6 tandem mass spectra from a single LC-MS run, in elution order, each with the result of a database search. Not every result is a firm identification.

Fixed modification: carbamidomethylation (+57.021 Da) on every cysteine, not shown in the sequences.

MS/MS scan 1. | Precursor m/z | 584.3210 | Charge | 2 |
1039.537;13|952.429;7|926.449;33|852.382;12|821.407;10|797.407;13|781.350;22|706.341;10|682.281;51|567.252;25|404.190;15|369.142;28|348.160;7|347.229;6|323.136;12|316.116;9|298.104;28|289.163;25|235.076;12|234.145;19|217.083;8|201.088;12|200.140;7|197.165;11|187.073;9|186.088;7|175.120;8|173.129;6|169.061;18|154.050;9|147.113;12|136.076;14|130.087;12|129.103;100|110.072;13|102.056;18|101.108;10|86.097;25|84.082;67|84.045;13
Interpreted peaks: 84.05 imm(E-H2O) | 84.08 imm(K-NH3) | 86.10 imm(L/I) | 101.11 a1+ | 102.06 imm(E) | 129.10 y1-H2O+ | 130.09 y1-NH3+ | 136.08 imm(Y) | 147.11 y1+ | 347.23 y3+ | 821.41 b7+ | 926.45 y8+ | 1039.54 y9+
Proposed peptides:
* KLYEAESSLK [80%]

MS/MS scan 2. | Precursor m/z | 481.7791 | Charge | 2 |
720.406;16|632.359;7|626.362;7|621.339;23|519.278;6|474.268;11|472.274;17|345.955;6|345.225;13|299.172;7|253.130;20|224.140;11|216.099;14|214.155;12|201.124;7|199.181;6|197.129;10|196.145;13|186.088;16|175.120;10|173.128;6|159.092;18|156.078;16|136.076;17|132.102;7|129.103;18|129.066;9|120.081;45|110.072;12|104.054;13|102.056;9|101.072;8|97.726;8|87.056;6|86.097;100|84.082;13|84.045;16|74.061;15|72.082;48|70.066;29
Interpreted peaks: 70.07 imm(P) | 86.10 imm(L/I) | 87.06 imm(N) | 110.07 imm(H) | 156.08 y1+ | 186.09 b2+ | 253.13 y2+ | 299.17 b3+
Proposed peptides:
* ANLLNIAPH [40%]

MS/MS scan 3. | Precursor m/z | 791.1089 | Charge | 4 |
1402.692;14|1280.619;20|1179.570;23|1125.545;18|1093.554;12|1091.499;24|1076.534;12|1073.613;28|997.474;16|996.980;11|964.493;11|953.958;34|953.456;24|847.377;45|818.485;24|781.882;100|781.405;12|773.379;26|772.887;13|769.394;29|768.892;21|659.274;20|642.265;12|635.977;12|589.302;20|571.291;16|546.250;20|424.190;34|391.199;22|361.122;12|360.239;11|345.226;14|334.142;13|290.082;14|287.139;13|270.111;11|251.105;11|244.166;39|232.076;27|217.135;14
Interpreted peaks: 232.08 b2+ | 287.14 y5-NH3++ | 360.24 y3+ | 361.12 b3+ | 391.20 internal YVQ | 424.19 y7++ | 546.25 y9++ | 635.98 y17+++ | 847.38 y7+ | 953.46 y17++ | 953.96 y17++ isotope | 996.98 y18++ | 997.47 y18++ isotope | 1091.50 y9+ | 1125.55 y21++ | 1402.69 y12+
Proposed peptides:
* ACECYVQGTVSPPGHDPTLPFPCDDKGR via the M+1 peak [85%]
Bonds covered: 9 of 27
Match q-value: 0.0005
Taxon: Nematostella vectensis
Stretches of unproven order: A1-C2, C4-Q7, G8-V10, P12-D16, P17-L19, P20-F21, P22-D25, K26-R28

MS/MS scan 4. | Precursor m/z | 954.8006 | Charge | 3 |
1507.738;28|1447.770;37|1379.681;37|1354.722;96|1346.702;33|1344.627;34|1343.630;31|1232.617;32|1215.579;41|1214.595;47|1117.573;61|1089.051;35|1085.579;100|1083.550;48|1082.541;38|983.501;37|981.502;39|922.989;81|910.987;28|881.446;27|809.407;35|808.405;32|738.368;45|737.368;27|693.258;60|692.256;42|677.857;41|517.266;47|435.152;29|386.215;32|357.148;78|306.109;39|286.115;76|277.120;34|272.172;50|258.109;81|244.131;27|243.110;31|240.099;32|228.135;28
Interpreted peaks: 286.12 b3+ | 357.15 b4+ | 910.99 y16++ | 1089.05 y20++ | 1117.57 y21++ | 1346.70 y12+ | 1447.77 y13+
Proposed peptides:
* [+43.0058]-GANANGTGPDGSPYITSADNSEIKELLK [35%]

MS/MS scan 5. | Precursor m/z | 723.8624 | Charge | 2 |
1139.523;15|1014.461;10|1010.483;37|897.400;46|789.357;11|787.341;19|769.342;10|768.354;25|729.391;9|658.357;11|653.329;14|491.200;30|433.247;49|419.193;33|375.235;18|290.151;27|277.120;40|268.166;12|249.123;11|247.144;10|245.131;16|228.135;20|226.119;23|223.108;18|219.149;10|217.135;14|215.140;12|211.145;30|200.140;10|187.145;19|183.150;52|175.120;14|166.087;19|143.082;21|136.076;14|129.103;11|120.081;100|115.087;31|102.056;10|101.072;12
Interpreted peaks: 101.07 imm(Q) | 120.08 imm(F) | 166.09 y1+ | 200.14 a2+ | 223.11 y2+ | 228.14 b2+ | 268.17 internal PIG | 433.25 y4+ | 491.20 internal PFMD | 658.36 y6+ | 729.39 y7+ | 789.36 b7+ | 1014.46 b9+
Proposed peptides:
* LNPFMDAPQPIGF [99%]
Error: +6.2 ppm
Bonds covered: 6 of 12
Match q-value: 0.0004
Taxon: Nematostella vectensis
Stretches of unproven order: L1-N2, P3-D6, P8-Q9, P10-I11

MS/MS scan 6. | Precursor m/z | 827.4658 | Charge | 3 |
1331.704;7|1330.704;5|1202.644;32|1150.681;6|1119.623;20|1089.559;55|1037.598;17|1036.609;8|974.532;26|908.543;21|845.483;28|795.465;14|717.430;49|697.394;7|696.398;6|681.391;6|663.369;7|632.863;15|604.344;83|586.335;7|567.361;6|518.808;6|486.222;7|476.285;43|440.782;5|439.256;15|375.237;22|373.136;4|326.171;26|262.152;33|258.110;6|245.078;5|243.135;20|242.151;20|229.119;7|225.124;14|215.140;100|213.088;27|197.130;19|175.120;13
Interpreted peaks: 175.12 y1+ | 213.09 internal PD | 215.14 a2+ | 225.12 b2-H2O+ | 229.12 internal DL | 242.15 internal LQ | 243.14 b2+ | 245.08 internal DE | 258.11 internal EQ | 262.15 y2+ | 326.17 internal LPD | 373.14 internal DEQ | 375.24 y3+ | 439.26 internal LPDL | 476.29 y4+ | 486.22 internal QLDE | 586.34 y5-H2O+ | 604.34 y5+ | 663.37 b6-H2O+ | 681.39 b6+ | 696.40 internal PDLIKQ[+0.9840] | 717.43 y6+ | 845.48 y7+ | 974.53 y8+ | 1037.60 b9+ | 1089.56 y9+ | 1119.62 y19++ | 1150.68 b10+ | 1202.64 y10+ | 1330.70 y11+ | 1331.70 y11+ isotope
Proposed peptides:
* ELPDLIKQ[+0.9840]VLQLDEQIQTLSR [65%]
* ELPDLIKQVLQ[+0.9840]LDEQIQTLSR [15%]
The peaks do not settle the modification site.

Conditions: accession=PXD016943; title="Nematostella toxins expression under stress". The material is from Nematostella vectensis. The study asks how abiotic stress affects venom (toxin) production in the sea anemone Nematostella vectensis from populations along a latitudinal cline. For proteomics, female polyps from a Massachusetts and a North Carolina population were exposed to a combined stress (heat, salinity, UV) or kept at control conditions, and their proteomes were compared by label-free quantification, with control and stress samples run in pairs and technical triplicates. The sample: material: whole polyps (3 females pooled); strain: North Carolina population; treatment: control (20 °C, normal conditions). The protease here was trypsin. Instrument used: Q Exactive. Fragmentation used: HCD.